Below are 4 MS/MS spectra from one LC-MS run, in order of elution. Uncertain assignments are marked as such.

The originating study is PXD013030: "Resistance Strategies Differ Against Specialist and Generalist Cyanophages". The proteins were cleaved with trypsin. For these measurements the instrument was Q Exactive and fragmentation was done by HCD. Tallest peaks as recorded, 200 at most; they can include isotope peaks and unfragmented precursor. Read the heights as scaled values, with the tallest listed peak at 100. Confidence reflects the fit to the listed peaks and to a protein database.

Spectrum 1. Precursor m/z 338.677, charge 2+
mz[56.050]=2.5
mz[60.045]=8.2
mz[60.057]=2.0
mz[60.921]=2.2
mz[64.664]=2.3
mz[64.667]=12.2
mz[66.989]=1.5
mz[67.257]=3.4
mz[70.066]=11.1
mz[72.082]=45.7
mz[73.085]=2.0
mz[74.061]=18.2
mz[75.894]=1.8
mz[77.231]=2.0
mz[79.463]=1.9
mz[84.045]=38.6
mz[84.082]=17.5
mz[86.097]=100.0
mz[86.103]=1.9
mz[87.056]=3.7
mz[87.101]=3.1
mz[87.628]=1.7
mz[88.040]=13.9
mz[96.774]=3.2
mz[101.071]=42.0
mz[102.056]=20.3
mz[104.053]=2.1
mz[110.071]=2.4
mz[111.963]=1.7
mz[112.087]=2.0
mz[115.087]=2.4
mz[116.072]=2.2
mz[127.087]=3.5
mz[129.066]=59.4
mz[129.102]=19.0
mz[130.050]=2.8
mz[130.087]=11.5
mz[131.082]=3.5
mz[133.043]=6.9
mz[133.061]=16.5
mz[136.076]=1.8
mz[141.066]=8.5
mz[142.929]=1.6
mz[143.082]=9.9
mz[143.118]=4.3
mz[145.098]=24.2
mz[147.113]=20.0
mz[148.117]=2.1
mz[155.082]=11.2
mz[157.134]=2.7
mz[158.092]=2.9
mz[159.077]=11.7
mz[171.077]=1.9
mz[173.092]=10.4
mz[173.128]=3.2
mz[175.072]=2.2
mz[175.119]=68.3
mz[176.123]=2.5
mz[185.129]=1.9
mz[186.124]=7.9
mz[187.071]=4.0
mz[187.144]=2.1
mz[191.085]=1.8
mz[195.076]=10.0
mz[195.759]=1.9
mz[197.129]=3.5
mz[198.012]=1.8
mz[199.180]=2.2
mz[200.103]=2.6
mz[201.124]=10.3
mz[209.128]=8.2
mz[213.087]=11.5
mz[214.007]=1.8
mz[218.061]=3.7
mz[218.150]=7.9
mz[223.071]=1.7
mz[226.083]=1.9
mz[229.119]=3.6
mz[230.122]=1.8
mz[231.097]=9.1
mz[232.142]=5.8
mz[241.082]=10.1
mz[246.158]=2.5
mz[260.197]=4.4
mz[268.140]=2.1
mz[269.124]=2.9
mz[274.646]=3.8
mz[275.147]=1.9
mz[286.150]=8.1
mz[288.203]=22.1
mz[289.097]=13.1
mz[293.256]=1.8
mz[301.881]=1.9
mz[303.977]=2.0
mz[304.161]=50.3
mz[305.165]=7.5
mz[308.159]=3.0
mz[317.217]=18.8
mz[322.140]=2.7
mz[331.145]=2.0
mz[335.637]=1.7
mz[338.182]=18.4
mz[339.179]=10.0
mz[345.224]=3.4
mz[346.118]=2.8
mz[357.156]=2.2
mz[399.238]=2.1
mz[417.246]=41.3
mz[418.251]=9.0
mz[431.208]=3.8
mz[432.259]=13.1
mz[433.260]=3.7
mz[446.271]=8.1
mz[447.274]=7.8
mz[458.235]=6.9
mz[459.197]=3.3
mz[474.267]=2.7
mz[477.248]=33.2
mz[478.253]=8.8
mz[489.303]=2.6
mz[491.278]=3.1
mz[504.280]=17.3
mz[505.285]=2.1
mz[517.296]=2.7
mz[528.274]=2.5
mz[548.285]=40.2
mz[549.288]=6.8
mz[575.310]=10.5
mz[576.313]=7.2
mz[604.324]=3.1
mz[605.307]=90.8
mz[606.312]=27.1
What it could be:
1. AGAC[+57.0215]GLK (very likely)
Assigned peaks: 86.097 L/I immonium, 605.307 y6, 129.066 b2, 101.071 a2, 548.285 y5, 477.248 y4, 606.312 y6 M+1, 147.113 y1, 129.102 y1-H2O, 317.217 y3, 84.082 K-NH3 immonium, 289.097 GAC[+57.0215] internal, 130.087 y1-NH3, 478.253 y4 M+1, 133.043 C(cam) immonium, 549.288 y5 M+1, 260.197 y2, 274.646 y5++, 87.101 L/I immonium M+1, 346.118 GAC[+57.0215]G internal, 200.103 b3, 148.117 y1 M+1, 331.145 C[+57.0215]GL internal, 275.147 y5++ M+1

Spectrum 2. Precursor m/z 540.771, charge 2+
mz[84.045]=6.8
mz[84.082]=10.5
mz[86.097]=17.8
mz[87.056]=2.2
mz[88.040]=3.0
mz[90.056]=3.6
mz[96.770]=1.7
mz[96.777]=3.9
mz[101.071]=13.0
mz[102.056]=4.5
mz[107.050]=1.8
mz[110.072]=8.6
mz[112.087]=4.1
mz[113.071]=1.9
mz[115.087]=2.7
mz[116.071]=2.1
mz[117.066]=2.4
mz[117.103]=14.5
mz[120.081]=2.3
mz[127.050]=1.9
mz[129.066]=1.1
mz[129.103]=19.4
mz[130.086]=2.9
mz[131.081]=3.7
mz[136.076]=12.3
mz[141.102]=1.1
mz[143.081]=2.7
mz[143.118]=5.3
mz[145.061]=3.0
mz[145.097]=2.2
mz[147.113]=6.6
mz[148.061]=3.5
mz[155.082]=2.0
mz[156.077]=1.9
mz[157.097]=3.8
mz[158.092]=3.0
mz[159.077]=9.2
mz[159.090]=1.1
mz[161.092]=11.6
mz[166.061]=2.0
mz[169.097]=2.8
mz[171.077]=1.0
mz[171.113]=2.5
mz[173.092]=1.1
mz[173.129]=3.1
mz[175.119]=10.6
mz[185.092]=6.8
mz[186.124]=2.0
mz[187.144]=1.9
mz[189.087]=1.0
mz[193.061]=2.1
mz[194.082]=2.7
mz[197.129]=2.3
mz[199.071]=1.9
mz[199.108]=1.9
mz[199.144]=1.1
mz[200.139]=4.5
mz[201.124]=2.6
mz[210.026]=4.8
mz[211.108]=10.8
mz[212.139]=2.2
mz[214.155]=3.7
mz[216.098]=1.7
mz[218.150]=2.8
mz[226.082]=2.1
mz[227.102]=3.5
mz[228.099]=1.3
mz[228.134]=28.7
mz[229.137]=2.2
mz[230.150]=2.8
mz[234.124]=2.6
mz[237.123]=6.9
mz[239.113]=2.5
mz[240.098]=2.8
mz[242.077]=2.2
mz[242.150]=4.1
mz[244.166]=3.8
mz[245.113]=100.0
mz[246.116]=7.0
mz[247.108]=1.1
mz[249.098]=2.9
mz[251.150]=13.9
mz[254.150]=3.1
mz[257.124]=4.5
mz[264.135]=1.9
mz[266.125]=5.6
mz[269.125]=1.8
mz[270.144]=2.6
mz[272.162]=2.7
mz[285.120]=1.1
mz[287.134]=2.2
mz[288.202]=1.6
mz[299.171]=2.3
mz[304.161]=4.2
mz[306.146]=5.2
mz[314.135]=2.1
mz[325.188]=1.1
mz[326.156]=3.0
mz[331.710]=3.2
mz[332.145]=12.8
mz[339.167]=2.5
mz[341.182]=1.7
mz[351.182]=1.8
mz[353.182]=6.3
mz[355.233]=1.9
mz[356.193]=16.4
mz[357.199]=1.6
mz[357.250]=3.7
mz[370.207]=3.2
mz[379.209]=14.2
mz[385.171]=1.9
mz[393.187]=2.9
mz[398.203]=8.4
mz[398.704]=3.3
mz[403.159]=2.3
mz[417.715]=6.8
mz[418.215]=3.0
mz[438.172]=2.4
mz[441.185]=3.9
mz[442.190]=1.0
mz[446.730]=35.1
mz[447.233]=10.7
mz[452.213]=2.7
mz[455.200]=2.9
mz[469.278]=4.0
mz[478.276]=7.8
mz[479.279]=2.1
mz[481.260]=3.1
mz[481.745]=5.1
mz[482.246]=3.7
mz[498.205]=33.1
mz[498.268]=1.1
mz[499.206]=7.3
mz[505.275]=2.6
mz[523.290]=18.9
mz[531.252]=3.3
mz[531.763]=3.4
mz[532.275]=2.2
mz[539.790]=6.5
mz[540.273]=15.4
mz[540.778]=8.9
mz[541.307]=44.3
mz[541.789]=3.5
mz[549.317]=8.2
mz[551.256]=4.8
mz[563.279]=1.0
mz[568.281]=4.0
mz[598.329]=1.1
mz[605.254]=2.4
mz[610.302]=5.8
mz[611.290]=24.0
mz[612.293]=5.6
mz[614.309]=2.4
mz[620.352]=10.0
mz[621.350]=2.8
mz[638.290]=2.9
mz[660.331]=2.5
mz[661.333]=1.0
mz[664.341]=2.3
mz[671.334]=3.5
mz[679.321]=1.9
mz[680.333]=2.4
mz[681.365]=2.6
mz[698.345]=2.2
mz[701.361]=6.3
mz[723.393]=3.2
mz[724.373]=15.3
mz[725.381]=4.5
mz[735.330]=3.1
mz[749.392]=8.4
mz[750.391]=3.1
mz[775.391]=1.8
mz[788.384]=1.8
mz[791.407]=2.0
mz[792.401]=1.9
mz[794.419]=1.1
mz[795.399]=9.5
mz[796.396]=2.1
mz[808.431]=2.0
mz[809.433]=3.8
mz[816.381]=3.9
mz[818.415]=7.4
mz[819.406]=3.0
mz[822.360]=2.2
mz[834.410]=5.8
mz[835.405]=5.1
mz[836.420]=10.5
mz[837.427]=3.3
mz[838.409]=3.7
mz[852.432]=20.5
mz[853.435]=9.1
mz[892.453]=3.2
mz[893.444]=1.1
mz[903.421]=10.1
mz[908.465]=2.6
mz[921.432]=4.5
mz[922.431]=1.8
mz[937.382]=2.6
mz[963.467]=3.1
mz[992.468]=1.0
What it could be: none found

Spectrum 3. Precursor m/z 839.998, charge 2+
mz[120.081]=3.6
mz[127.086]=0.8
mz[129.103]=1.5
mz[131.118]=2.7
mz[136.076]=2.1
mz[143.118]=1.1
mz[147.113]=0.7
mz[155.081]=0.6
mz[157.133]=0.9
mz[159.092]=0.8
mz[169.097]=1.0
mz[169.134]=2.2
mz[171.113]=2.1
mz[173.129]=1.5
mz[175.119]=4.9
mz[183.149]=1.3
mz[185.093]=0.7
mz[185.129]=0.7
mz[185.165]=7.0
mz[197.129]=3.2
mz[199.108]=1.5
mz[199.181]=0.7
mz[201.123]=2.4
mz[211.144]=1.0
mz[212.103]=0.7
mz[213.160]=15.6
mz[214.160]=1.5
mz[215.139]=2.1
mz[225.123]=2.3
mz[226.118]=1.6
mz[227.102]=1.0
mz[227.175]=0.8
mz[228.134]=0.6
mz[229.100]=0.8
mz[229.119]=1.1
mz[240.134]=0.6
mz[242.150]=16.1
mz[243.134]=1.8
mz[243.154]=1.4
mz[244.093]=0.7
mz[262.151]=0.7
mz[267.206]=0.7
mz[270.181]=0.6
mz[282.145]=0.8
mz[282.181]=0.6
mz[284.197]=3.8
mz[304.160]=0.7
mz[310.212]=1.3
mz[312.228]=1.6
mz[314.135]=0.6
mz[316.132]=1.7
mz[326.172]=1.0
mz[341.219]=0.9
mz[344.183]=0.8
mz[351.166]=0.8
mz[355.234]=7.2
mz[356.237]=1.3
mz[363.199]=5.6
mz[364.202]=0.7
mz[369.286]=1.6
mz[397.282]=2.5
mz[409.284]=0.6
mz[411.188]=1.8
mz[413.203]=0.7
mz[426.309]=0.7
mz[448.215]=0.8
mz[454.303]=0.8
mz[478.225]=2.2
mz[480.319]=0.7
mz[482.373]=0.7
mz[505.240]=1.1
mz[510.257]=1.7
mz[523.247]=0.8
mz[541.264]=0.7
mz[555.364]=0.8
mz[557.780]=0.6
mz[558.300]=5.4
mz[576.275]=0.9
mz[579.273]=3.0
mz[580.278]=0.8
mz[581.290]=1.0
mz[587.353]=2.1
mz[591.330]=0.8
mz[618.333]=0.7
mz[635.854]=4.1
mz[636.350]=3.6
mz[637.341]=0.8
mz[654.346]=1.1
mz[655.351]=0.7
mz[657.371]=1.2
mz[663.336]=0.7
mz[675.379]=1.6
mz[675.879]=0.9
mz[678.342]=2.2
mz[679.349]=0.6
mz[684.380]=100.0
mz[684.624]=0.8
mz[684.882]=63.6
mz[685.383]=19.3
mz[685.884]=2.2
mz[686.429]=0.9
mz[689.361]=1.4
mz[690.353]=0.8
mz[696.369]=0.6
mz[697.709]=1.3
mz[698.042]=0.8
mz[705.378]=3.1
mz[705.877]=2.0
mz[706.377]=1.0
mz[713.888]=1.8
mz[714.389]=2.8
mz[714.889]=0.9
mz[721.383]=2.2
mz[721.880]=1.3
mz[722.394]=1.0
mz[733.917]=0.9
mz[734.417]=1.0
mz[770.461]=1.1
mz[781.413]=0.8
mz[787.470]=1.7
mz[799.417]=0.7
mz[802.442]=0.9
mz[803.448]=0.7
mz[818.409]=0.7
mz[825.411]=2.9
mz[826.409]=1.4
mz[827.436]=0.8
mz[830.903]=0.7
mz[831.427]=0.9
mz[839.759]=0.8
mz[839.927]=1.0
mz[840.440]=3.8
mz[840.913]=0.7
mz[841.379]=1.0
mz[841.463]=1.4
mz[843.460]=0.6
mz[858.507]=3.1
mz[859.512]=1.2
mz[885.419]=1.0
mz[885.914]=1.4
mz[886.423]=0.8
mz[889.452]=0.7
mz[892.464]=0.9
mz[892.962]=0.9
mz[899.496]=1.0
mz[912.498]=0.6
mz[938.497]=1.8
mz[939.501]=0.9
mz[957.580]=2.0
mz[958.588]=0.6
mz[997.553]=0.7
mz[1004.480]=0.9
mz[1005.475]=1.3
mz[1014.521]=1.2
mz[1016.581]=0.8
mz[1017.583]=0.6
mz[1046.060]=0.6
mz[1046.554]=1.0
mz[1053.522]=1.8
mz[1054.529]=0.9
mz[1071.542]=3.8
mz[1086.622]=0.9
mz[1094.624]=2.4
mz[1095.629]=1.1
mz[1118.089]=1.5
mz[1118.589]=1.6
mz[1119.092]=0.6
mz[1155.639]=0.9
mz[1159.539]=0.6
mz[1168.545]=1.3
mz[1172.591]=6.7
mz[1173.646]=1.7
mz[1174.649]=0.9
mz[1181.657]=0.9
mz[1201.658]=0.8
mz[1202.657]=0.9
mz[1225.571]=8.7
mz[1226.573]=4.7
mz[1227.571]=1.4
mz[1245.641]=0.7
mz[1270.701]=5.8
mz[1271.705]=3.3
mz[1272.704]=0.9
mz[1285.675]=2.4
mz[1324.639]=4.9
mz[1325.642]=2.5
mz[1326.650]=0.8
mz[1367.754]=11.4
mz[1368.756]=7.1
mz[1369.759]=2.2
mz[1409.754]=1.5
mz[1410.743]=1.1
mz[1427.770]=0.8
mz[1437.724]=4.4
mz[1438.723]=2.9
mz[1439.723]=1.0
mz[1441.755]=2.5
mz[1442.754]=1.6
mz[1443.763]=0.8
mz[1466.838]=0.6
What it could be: unidentified

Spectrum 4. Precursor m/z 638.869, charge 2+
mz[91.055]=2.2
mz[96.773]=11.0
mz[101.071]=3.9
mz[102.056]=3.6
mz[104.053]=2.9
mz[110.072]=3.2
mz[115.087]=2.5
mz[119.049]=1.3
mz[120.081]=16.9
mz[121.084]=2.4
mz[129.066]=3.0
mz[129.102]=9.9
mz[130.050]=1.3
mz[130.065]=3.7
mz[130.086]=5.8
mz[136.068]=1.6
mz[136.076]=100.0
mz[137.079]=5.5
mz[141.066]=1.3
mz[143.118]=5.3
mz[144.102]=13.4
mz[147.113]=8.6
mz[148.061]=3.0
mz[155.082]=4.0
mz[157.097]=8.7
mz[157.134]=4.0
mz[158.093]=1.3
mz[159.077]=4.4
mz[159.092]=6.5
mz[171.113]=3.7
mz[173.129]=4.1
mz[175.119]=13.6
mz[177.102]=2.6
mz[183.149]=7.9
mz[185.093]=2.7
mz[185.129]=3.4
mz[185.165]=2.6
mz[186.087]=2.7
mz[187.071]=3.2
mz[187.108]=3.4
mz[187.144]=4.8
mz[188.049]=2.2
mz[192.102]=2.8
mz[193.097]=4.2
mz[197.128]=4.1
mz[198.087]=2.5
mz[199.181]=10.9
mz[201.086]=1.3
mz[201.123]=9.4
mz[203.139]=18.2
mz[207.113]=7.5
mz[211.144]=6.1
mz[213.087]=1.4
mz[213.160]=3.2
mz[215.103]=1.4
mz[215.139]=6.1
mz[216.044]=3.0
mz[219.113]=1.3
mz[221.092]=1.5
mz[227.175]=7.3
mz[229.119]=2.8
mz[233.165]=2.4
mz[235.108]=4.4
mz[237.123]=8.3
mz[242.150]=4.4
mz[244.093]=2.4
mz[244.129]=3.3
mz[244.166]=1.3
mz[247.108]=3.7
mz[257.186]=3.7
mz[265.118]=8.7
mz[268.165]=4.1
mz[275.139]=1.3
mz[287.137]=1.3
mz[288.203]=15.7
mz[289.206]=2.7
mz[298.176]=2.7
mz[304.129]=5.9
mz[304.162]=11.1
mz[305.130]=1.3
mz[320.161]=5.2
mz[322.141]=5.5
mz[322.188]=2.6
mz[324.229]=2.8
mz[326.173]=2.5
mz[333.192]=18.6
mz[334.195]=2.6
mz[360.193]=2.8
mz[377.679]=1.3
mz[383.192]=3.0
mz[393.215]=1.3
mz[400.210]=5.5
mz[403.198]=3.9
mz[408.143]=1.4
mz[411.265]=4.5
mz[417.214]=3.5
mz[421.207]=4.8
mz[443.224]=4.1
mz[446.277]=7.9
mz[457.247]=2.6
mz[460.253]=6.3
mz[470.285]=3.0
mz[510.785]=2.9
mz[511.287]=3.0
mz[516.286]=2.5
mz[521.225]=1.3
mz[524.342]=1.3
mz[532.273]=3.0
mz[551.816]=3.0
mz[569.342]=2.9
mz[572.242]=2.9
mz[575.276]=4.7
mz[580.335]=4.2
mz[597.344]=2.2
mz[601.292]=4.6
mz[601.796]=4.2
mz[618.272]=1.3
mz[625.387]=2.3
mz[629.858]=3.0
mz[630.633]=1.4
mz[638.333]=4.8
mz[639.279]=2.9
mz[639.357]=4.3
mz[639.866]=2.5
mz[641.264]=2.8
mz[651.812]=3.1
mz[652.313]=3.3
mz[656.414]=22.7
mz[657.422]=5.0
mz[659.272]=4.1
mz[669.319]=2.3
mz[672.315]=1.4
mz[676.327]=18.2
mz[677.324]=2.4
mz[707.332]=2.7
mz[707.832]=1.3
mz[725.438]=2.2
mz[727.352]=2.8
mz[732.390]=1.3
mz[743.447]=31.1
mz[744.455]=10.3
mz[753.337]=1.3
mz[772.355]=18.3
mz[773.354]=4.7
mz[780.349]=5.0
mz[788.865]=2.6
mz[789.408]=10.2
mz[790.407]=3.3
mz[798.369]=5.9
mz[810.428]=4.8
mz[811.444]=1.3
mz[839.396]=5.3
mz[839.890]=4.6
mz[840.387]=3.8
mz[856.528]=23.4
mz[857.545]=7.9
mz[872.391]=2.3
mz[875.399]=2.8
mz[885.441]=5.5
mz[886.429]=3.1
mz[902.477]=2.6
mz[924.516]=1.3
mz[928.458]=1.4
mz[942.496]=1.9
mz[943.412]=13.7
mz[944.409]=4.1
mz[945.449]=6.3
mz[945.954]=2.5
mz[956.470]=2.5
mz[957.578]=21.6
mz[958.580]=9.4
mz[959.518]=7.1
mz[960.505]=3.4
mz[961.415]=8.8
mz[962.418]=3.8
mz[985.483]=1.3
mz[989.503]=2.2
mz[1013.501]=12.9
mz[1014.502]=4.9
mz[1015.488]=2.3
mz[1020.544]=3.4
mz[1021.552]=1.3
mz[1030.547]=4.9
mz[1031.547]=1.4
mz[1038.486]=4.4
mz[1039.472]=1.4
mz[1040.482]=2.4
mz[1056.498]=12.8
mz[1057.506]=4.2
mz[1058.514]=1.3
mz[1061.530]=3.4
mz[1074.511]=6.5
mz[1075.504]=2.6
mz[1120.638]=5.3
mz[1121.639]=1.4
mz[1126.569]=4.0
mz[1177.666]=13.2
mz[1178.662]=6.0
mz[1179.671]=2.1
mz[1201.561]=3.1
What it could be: none found